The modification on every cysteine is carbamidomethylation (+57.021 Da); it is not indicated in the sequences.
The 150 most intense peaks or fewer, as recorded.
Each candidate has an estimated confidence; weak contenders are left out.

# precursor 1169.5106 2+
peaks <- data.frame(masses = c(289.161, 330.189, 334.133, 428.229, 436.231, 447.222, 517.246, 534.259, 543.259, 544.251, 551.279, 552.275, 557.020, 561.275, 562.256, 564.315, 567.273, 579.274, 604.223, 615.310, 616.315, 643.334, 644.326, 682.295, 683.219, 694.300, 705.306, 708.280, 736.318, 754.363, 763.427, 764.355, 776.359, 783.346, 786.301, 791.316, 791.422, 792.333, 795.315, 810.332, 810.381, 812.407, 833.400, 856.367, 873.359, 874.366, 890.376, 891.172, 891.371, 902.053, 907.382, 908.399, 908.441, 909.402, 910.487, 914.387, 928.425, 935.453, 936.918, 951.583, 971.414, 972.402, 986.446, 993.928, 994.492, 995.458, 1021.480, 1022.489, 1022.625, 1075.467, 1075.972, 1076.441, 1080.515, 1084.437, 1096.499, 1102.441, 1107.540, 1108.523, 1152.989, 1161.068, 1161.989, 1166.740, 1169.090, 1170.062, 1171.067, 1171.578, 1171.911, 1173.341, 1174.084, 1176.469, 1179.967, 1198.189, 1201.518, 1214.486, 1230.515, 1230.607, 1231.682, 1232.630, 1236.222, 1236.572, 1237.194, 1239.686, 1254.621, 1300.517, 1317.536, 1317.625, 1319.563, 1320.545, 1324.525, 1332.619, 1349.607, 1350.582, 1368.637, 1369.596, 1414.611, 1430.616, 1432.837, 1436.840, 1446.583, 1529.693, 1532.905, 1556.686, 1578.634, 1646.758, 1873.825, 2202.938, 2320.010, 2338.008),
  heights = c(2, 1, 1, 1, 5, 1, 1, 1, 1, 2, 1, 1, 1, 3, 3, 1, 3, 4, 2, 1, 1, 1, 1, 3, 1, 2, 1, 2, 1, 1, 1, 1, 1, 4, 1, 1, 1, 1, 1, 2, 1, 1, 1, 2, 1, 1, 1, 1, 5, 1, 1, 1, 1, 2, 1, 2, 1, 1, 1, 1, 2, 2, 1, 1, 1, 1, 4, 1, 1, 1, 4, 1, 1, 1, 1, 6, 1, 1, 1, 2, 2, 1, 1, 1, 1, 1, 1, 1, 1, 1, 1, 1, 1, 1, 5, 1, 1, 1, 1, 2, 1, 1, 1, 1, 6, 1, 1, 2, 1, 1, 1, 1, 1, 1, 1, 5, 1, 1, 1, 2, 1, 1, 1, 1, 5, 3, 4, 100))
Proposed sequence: TSYNLNDVLSQMGMTDMFGGR with an M+1 precursor
Reliability: 0.60
Close rivals: TSYNLNDVLSEMGMTDMFGGR, 0.30
Precursor neutral mass: 2337.007 Da (M+1 peak)
Matched peaks under the best match:
y3: 289.161
y4: 436.231
y5: 567.273
y6: 682.295
y7: 783.346
y8: 914.387
y9: 971.414
y10: 1102.441
y11: 1230.515
y12: 1317.536
y13: 1430.616
y14: 1529.693
b5: 579.274
b10: 1107.540
y10-H2O: 1084.437
y12-NH3: 1300.517
b3-H2O: 334.133
b5-H2O: 561.275
b5-NH3: 562.256
b7-NH3: 791.316
b8-NH3: 890.376
b12-NH3: 1349.607
a5: 551.279
b8-NH3 M+1: 891.371

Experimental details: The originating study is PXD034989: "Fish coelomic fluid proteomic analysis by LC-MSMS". Protein cleavage by trypsin. The data come from timsTOF Pro.